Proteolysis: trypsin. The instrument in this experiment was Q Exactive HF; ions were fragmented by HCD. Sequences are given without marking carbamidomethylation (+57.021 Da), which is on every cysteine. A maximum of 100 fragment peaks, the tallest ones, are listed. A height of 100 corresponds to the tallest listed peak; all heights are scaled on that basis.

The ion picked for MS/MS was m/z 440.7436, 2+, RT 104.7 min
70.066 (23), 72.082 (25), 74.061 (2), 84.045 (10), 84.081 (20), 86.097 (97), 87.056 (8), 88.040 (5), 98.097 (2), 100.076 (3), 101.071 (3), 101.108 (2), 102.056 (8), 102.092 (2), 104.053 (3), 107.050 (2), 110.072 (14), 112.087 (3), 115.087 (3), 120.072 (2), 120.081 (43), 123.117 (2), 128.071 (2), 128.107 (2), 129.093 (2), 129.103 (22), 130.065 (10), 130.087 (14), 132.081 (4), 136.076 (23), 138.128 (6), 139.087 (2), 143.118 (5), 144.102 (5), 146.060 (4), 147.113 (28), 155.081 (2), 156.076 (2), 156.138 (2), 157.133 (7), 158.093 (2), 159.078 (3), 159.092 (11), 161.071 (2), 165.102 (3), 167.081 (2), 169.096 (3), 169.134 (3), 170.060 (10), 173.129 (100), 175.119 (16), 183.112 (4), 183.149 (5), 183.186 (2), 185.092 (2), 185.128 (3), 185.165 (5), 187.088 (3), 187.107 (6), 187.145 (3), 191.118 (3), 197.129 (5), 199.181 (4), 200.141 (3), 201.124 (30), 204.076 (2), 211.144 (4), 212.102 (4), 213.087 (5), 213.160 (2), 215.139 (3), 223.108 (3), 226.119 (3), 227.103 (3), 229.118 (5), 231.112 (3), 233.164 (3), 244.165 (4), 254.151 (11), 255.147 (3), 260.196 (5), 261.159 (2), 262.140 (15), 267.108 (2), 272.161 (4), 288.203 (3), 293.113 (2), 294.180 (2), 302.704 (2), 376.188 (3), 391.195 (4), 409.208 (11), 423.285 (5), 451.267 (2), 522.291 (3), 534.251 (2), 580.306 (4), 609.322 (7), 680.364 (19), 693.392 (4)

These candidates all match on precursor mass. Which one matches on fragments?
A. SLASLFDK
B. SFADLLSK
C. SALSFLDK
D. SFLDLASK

A, i.e. SLASLFDK. Match counts for b and y ions: 8 for A, 2 for B, 6 for C and 1 for D.

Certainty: high
Peak annotations:
imm(K-NH3)	84.081
imm(L/I)	86.097
imm(D)	88.040
imm(K)	101.108
imm(F)	120.081
y1-H2O	129.103
y1-NH3	130.087
y1	147.113
int. LA-CO	157.133
int. AS	159.078
a2	173.129
b2-H2O	183.112
int. LA	185.128
b2	201.124
int. LF-CO	233.164
a3	244.165
b3-H2O	254.151
int. LF	261.159
y2	262.140
b3	272.161
int. LFD	376.188
y3-H2O	391.195
y3	409.208
y4	522.291
y5	609.322
y6	680.364